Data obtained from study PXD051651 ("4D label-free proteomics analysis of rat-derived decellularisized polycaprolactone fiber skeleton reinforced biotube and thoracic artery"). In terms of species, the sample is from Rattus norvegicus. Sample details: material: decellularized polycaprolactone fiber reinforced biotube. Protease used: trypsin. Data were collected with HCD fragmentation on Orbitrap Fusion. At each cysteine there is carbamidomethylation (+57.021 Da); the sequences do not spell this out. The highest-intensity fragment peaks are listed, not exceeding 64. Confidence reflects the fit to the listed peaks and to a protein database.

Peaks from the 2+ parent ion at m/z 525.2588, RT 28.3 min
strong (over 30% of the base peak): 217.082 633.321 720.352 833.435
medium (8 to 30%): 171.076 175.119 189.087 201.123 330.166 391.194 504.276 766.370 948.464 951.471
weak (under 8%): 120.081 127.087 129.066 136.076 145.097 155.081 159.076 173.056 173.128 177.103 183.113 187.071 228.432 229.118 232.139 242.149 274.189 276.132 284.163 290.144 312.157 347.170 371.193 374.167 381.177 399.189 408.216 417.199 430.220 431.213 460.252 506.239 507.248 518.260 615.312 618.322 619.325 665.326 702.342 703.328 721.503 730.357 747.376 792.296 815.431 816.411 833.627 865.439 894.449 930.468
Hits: {"TDLSEITDR": 0.99}
Chemical formula: C42H72N12O19; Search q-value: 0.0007; Protein match: C-type lectin domain family 10 member A (Clec10a, P49301); Protein's organism: Rattus norvegicus; Precursor neutral mass: 1048.503 Da; Order taken from the database: none
Marked peaks:
| m/z | ion |
|---|---|
| 175.119 | y1 |
| 290.144 | y2 |
| 391.194 | y3 |
| 504.276 | y4 |
| 633.321 | y5 |
| 720.352 | y6 |
| 833.435 | y7 |
| 948.464 | y8 |
| 217.082 | b2 |
| 330.166 | b3 |
| 417.199 | b4 |
| 374.167 | y3-NH3 |
| 615.312 | y5-H2O |
| 702.342 | y6-H2O |
| 703.328 | y6-NH3 |
| 815.431 | y7-H2O |
| 816.411 | y7-NH3 |
| 408.216 | y7-H2O 2+ |
| 312.157 | b3-H2O |
| 399.189 | b4-H2O |
| 189.087 | a2 |
| 173.128 | LS-CO internal |
| 183.113 | LS-H2O internal |
| 201.123 | LS internal |
| 229.118 | DL internal |
| 431.213 | SEIT internal |